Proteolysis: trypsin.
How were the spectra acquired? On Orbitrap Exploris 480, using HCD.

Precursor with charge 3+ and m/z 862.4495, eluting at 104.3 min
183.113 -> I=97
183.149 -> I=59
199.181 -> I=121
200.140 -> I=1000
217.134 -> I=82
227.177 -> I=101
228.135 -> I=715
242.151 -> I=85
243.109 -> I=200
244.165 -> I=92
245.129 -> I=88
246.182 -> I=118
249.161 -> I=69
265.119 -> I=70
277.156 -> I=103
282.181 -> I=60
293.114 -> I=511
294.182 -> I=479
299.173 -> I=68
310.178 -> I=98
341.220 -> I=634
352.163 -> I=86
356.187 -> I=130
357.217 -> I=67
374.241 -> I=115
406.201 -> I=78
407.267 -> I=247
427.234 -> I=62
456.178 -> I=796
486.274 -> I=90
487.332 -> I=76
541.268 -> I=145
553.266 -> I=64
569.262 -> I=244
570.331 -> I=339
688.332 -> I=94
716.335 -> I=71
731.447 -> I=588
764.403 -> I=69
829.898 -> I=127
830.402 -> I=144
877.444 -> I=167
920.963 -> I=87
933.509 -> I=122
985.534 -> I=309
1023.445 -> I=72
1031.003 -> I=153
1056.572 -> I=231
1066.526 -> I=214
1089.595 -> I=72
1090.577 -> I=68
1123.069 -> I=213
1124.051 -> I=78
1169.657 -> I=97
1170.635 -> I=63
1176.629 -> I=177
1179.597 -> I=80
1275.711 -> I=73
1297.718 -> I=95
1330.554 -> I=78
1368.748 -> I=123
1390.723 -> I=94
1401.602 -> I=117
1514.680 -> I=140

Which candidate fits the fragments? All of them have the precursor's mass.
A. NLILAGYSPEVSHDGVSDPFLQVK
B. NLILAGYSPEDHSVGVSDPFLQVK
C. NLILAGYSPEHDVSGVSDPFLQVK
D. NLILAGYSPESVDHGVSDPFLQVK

C.

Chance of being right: 99%
Identified fragments: a2 at 200.140; b2 at 228.135; b3 at 341.220; y6 at 731.447; y20(2+) at 1066.526; y21(2+) at 1123.069; y11 at 1176.629; y16(2+) at 877.444; y19(2+) at 1031.003; y8 at 933.509; LI-CO internal at 199.181; y2 at 246.182; y3 at 374.241; LI internal at 227.177; y13 at 1390.723; y4(2+) at 244.165; PFLQ internal at 486.274; PF internal at 245.129; y17(2+) at 920.963; HDV internal at 352.163; LQ internal at 242.151; PF-CO internal at 217.134; y22(2+) at 1179.597; y4 at 487.332; y12 at 1275.711; y10 at 1089.595; y14(2+) at 764.403; y3-NH3 at 357.217